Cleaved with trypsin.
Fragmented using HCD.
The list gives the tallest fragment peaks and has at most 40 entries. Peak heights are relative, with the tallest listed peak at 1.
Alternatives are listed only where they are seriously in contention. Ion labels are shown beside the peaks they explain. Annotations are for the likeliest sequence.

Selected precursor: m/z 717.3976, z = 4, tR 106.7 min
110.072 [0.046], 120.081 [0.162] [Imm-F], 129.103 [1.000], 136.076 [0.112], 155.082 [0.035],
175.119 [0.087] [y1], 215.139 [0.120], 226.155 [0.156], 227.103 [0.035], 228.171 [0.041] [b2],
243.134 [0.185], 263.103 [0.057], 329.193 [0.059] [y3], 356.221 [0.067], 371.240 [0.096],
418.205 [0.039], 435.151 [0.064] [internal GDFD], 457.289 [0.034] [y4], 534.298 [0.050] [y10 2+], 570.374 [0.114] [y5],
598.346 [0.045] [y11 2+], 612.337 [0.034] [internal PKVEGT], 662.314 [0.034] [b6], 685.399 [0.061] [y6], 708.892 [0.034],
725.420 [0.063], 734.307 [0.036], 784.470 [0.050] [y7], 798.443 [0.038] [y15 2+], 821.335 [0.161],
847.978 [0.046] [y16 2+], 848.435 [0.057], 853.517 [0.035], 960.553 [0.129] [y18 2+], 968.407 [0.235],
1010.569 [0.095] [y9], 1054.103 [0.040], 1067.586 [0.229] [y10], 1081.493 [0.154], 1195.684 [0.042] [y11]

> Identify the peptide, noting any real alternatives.
VKGDFDVSVPKVEGTLKGPEVDLKGPR
Estimated probability: 0.99

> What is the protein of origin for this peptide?
Neuroblast differentiation-associated protein AHNAK (AHNAK, Q09666), residues 4863 to 4889.